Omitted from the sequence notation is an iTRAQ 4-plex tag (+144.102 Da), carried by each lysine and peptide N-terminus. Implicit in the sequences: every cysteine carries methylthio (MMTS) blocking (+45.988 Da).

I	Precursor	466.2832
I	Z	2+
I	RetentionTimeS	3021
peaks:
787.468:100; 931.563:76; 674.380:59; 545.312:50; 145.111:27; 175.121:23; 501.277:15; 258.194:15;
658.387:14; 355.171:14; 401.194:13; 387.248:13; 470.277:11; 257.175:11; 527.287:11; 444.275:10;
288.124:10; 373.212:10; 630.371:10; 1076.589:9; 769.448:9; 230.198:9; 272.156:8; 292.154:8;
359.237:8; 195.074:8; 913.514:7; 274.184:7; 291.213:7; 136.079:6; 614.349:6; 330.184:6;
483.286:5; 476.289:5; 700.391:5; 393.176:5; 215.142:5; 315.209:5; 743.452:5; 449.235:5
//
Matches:
- IETGIVR | 95%
Modifications: only the fixed ones
Elemental formula: C38[13C]3H74N11[15N]O12
Precursor error: -10.9 ppm
Backbone bonds with an ion: 4 of 6
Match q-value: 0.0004
Order taken from the database: E2-G4
Fragment assignments:
  145.111 cleaved tag
  175.121 y1
  230.198 a1
  258.194 b1
  274.184 y2
  359.237 a2
  470.277 b3-H2O
  527.287 b4-H2O
  545.312 b4
  658.387 b5
  674.380 y6
  931.563 precursor

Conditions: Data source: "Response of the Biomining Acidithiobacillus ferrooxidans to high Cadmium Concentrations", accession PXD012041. The sample was prepared from Acidithiobacillus ferrooxidans ATCC 53993. Recorded for this sample: strain: ATCC 53993; material: cells; itraq mix: control (114), adapted to 100 mM CdSO4 (115), 60 min shock in 75 mM CdSO4 (116). The proteins had been digested by trypsin. Run on TripleTOF 5600.